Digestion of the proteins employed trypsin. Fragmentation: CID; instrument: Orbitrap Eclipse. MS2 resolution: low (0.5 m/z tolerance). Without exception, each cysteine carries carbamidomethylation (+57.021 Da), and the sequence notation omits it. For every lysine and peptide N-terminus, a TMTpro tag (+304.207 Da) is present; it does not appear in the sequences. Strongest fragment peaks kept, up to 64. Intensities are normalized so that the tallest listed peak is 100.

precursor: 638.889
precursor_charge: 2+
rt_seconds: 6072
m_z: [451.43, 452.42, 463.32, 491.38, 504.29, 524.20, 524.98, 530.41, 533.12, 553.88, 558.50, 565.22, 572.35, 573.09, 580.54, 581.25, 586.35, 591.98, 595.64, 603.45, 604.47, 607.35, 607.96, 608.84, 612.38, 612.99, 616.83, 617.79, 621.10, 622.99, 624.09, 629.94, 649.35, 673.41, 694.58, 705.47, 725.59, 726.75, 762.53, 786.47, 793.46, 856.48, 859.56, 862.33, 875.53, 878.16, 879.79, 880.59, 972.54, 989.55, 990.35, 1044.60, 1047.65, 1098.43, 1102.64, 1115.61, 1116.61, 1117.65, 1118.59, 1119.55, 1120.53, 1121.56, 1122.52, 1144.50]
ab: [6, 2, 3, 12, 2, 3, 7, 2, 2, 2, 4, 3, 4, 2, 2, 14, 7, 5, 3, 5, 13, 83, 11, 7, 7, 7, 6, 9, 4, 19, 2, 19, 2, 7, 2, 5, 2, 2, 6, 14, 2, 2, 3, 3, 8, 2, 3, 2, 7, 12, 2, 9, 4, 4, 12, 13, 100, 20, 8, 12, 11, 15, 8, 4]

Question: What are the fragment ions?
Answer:
precursor-H2O++	629.94
y7	786.47
b2	604.47
b1	491.38
b6	989.55
b7	1102.64
b5	875.53
y6	673.41
b6-NH3	972.54
b2-H2O	586.35
b4	762.53
b3	705.47
y5	572.35
a1	463.32
b6 M+1	990.35

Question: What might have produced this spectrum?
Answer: WLTGLNLR
Confidence in the match: 0.99

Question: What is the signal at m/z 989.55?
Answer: Peak m/z 989.55 -> b6: the first 6 residues (WLTGLN), charge 1+.

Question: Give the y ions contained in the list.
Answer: y5, y6 and y7.